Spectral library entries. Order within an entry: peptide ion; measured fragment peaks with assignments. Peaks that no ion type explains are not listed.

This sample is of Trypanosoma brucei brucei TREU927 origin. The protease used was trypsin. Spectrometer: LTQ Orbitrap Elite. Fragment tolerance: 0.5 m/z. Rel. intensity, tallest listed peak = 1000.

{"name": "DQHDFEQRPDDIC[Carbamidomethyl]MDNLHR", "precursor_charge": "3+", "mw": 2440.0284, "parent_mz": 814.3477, "peaks": [[363.2, 66, "b(3)-H2O"], [496.3, 71, "b(4)"], [539.3, 302, "y(4)"], [540.4, 92, "y(4) isotope"], [692.5, 185, "b(11) 2+"], [733.7, 1000, "y(17) 3+"], [835.7, 143, "y(13) 2+"], [894.6, 56, "b(14) 2+"], [900.2, 161, "b(7) or y(14) 2+"], [945.4, 91, "y(7)"], [952.1, 225, "b(15) 2+"], [973.7, 473, "y(15) 2+"], [1031.2, 531, "y(16) 2+"], [1058.5, 157, "y(8)"], [1059.5, 77, "y(8) isotope"], [1099.8, 339, "y(17) 2+"], [1134.2, 55, "b(18) 2+"], [1173.6, 55, "y(9)"]]}
Conf.: 99%

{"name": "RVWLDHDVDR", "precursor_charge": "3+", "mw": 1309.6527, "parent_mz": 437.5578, "peaks": [[175.1, 309, "y(1)"], [256.3, 29, "b(2)"], [290.2, 57, "y(2)"], [321.2, 583, "y(5) 2+"], [378.8, 111, "y(6) 2+"], [389.2, 231, "y(3)"], [395.1, 135, "b(6)-H2O 2+"], [404.4, 468, "b(6) 2+"], [431.7, 1000, "p-H2O 3+"], [442.3, 44, "b(3)"], [452.9, 104, "b(7)-H2O 2+"], [461.9, 474, "b(7) 2+"], [504.3, 708, "y(4)"], [505.2, 189, "y(4) isotope"], [555.3, 63, "b(4)"], [556.3, 23, "b(4) isotope"], [559.9, 230, "b(9)-H2O 2+"], [569.0, 423, "b(9) 2+"], [641.2, 75, "y(5)"], [670.4, 366, "b(5)"], [756.4, 51, "y(6)"]]}
Conf.: 99%

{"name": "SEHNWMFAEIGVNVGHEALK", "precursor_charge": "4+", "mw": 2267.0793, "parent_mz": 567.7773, "peaks": [[446.5, 149, "y(13) 3+"], [466.7, 101, "b(7) 2+"], [484.0, 136, "y(9) 2+"], [495.5, 218, "y(14) 3+"], [502.4, 150, "b(8) 2+"], [512.5, 926, "y(10) 2+"], [623.4, 105, "b(10) 2+"], [633.7, 637, "y(12) 2+"], [654.5, 101, "y(6)"], [669.1, 669, "y(13) 2+"], [742.6, 1000, "y(14) 2+"], [753.5, 38, "y(7)"], [785.4, 95, "b(6)"], [867.5, 26, "y(8)"], [1132.6, 24, "b(9)"]]}
Conf.: 99%

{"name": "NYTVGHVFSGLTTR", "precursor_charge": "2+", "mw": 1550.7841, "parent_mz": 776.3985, "peaks": [[250.1, 75, "a(2)"], [261.0, 91, "b(2)-NH3"], [276.2, 29, "y(2)"], [278.1, 126, "b(2)"], [360.2, 38, "y(3)-NH3"], [361.1, 375, "b(3)-H2O"], [377.2, 84, "y(3)"], [379.2, 117, "b(3)"], [490.4, 38, "y(4)"], [509.4, 181, "y(9) 2+"], [517.3, 48, "b(5)-H2O"], [535.3, 66, "b(5)"], [537.9, 162, "y(10) 2+"], [547.3, 154, "y(5)"], [587.3, 146, "y(11) 2+"], [634.4, 310, "y(6)"], [635.5, 85, "y(6) isotope"], [638.0, 709, "y(12) 2+"], [644.3, 76, "a(6)"], [654.4, 53, "b(6)-H2O"], [672.4, 217, "b(6)"], [673.4, 94, "b(6) isotope"], [719.6, 169, "y(13) 2+"], [743.4, 144, "a(7)"], [753.4, 171, "b(7)-H2O"], [767.7, 354, "p-H2O 2+"], [781.4, 519, "y(7)"], [782.4, 166, "y(7) isotope"], [880.5, 593, "y(8)"], [881.5, 218, "y(8) isotope"], [918.4, 100, "b(8)"], [919.5, 57, "b(8) isotope"], [1005.5, 40, "b(9)"], [1006.6, 27, "b(9) isotope"], [1017.6, 392, "y(9)"], [1018.6, 167, "y(9) isotope"], [1074.6, 1000, "y(10)"], [1075.6, 469, "y(10) isotope"], [1173.7, 214, "y(11)"], [1174.7, 165, "y(11) isotope"], [1274.8, 167, "y(12)"], [1275.7, 97, "y(12) isotope"]]}
Conf.: 99%